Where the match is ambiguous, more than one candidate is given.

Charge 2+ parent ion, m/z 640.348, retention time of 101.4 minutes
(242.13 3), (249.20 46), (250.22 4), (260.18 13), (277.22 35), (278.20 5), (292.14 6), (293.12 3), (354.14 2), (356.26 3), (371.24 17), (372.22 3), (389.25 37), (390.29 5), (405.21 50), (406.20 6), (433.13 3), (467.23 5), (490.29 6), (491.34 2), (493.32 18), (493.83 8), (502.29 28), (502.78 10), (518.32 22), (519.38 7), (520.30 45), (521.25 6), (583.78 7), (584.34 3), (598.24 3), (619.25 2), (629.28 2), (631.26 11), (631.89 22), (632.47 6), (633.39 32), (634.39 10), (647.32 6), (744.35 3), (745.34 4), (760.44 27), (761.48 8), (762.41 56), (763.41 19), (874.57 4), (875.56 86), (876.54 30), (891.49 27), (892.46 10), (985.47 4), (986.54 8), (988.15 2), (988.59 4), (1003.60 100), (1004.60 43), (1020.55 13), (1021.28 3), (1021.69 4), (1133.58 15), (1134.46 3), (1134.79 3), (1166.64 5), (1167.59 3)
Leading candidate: LYQLELMELK, probability 99%
PTMs: none
Monoisotopic mass: 1278.6894 Da
Bond coverage: 9 of 9
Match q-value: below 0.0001
Assigned peaks:
(242.13 3) y2-H2O, (249.20 46) a2, (250.22 4) ?, (260.18 13) y2, (277.22 35) b2, (278.20 5) ?, (292.14 6) ?, (293.12 3) ?, (354.14 2) ?, (356.26 3) ?, (371.24 17) y3-H2O, (372.22 3) ?, (389.25 37) y3, (390.29 5) y3 iso1, (405.21 50) b3, (406.20 6) b3 iso1, (433.13 3) ?, (467.23 5) ?, (490.29 6) a4, (491.34 2) ?, (493.32 18) y8-H2O++, (493.83 8) ?, (502.29 28) ?, (502.78 10) y8++, (518.32 22) b4, (519.38 7) b4 iso1, (520.30 45) y4, (521.25 6) y4 iso1, (583.78 7) y9++, (584.34 3) ?, (598.24 3) ?, (619.25 2) ?, (629.28 2) b5-H2O, (631.26 11) parent-H2O++, (631.89 22) ?, (632.47 6) ?, (633.39 32) y5, (634.39 10) y5 iso1, (647.32 6) b5, (744.35 3) y6-H2O, (745.34 4) y6-NH3, (760.44 27) b6, (761.48 8) b6 iso1, (762.41 56) y6, (763.41 19) y6 iso1, (874.57 4) b7-NH3, (875.56 86) y7, (876.54 30) y7 iso1, (891.49 27) b7, (892.46 10) b7 iso1, (985.47 4) y8-H2O, (986.54 8) y8-NH3, (988.15 2) ?, (988.59 4) ?, (1003.60 100) y8, (1004.60 43) y8 iso1, (1020.55 13) b8, (1021.28 3) ?, (1021.69 4) ?, (1133.58 15) b9, (1134.46 3) b9 iso1, (1134.79 3) ?, (1166.64 5) y9, (1167.59 3) y9 iso1

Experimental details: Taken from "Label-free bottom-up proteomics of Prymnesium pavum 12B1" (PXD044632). The sample analysed here came from Prymnesium parvum. The sample: strain: 12B1; material: lyophilized cell pellet; extract: tryptic peptides (urea/SDS lysate). The enzyme used for digestion was trypsin. Fragmentation by CID; spectra measured on Orbitrap Fusion. Low-resolution MS/MS; allow 0.5 m/z on fragment masses.